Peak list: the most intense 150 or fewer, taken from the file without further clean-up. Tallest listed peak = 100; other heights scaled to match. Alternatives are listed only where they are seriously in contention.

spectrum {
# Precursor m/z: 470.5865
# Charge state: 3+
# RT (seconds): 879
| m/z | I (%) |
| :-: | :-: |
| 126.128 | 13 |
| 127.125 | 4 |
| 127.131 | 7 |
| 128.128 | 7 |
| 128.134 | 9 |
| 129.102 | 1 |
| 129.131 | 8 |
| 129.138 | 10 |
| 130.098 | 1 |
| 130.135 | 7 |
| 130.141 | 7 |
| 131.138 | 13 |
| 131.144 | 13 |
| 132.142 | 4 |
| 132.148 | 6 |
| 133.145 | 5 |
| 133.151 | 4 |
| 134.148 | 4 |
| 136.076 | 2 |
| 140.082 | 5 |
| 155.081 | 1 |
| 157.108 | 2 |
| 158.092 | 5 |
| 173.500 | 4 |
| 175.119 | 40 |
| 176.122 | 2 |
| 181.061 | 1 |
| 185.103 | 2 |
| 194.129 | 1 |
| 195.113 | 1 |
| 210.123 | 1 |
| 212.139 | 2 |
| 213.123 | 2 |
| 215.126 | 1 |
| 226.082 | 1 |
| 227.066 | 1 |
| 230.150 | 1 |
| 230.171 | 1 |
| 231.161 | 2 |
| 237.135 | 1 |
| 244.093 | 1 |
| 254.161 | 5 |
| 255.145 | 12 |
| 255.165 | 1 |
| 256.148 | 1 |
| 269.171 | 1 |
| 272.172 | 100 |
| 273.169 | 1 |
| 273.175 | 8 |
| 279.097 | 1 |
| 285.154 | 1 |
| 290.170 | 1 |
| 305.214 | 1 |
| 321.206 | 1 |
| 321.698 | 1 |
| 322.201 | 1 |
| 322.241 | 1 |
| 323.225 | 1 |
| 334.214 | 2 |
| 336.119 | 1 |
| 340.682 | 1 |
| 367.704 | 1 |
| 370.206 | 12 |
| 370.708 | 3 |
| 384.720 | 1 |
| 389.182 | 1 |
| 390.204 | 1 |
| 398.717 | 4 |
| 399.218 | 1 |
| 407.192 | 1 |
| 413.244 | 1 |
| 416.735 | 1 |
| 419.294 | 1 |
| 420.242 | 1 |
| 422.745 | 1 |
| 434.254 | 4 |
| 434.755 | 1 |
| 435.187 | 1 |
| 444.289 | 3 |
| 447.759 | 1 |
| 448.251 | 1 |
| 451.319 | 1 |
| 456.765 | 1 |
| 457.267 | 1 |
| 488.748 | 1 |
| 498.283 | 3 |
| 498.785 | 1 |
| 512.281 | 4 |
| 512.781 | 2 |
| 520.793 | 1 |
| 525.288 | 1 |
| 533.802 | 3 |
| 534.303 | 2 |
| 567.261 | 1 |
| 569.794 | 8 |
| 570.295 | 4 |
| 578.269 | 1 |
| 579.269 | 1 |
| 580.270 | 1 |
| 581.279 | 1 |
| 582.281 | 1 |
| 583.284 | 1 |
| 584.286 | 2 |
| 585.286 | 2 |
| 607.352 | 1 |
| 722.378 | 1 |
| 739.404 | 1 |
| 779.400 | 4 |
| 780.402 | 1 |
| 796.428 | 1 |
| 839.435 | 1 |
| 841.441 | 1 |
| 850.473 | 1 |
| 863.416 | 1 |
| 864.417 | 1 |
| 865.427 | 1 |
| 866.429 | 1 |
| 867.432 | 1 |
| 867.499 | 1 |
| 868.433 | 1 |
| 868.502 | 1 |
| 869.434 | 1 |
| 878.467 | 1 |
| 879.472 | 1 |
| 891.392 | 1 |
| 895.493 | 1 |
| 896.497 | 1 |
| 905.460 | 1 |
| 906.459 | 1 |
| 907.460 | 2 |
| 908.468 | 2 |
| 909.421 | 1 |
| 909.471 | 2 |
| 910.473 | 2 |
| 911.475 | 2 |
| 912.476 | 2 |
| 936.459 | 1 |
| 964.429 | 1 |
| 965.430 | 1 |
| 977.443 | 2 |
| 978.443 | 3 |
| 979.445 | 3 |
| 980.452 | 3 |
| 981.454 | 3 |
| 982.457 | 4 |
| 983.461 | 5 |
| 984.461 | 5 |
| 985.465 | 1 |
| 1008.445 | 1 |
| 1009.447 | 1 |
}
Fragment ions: 175.119 -> y1 +R | 272.172 -> y2 +P | 231.161 -> b1²⁺ +[TMTpro]-R | 739.404 -> b3 +YD | 370.206 -> b3²⁺ | 796.428 -> b4 +G | 398.717 -> b4²⁺ | 895.493 -> b5 +V | 448.251 -> b5²⁺ | 512.281 -> b6²⁺ +Q | 569.794 -> b7²⁺ +D | 157.108 -> y1-H2O | 158.092 -> y1-NH3 | 254.161 -> y2-H2O | 255.145 -> y2-NH3 | 607.352 -> b2-NH3 | 722.378 -> b3-NH3 | 779.400 -> b4-NH3 | 390.204 -> b4-NH3²⁺ | 878.467 -> b5-NH3 | 867.499 -> a5 | 244.093 -> internal-QD | 279.097 -> internal-YD | 285.154 -> internal-GVQ | 336.119 -> internal-YDG | 435.187 -> internal-YDGV | 136.076 -> Y immonium | 305.214 -> whole tag | 126.128 -> reporter | 127.125 -> reporter | 127.131 -> reporter | 128.128 -> reporter | 128.134 -> reporter | 129.131 -> reporter | 129.138 -> reporter | 130.135 -> reporter | 130.141 -> reporter | 131.138 -> reporter | 131.144 -> reporter | 132.142 -> reporter | 132.148 -> reporter | 133.145 -> reporter | 133.151 -> reporter | 134.148 -> reporter | 176.122 -> y1 13C | 255.165 -> y2-H2O 13C | 256.148 -> y2-NH3 13C | 273.175 -> y2 13C | 370.708 -> b3²⁺ 13C | 399.218 -> b4²⁺ 13C | 512.781 -> b6²⁺ 13C | 570.295 -> b7²⁺ 13C | 780.402 -> b4-NH3 13C | 868.502 -> a5 13C | 879.472 -> b5-NH3 13C | 896.497 -> b5 13C
Sequences that fit:
  [TMTpro]-RYDGVQDPR: 0.99
Modifications: a TMTpro tag on the N-terminus
Chemical formula: C54[13C]7H97N17[15N]2O19
Theoretical neutral mass: 1408.7384 Da
Bond coverage: 7 of 8
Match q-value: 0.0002
Observed mass: 1408.738 Da

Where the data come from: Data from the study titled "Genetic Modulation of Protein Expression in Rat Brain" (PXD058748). Taxon: Rattus norvegicus. Recorded for this sample: material: whole brain. The peptides come from proteins digested with trypsin. Which instrument and fragmentation? Orbitrap Fusion and HCD.